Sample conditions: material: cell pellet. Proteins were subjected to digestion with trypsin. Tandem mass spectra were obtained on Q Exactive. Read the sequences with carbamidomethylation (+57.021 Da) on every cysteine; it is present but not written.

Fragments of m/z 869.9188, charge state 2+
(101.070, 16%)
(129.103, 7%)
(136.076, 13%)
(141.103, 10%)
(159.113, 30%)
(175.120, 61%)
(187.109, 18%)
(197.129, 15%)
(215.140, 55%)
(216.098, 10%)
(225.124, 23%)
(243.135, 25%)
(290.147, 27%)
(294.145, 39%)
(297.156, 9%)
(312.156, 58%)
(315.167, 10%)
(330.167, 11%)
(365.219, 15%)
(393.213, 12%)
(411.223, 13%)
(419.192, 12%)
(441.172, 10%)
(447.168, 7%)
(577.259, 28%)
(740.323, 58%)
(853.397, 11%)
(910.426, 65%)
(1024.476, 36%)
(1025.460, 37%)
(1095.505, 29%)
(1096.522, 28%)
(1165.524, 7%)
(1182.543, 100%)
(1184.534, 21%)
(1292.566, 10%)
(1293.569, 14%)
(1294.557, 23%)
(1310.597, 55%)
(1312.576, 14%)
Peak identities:
- 175.120: y1 +R
- 290.147: y2 +D
- 419.192: y3 +E
- 577.259: y5 +SA
- 740.323: y6 +Y
- 910.426: y8 +GI
- 1024.476: y9 +N
- 1095.505: y10 +A
- 1182.543: y11 +S
- 1310.597: y12 +Q
- 243.135: b2 +EL
- 330.167: b3 +S
- 1165.524: y11-17
- 1293.569: y12-17
- 225.124: b2-18
- 312.156: b3-18
- 411.223: b4-18
- 215.140: a2
- 159.113: int SV-28
- 187.109: int SV
- 216.098: int QS
- 297.156: int SVQ-18
- 315.167: int SVQ
- 101.070: imm Q
- 136.076: imm Y
Candidate sequences:
* ELSVQSANGIYSAEDR - 0.99
Modified residues: none | Molecular formula: C72H115N21O29 | Theoretical neutral mass: 1737.8170 Da | Precursor error: +3.5 ppm | Intensity explained: 75% | Cleavages seen: 12 of 15 | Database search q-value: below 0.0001 | Observed mass: 1737.823 Da | Order not fixed by the main ion series: E1-L2, G9-I10, S12-A13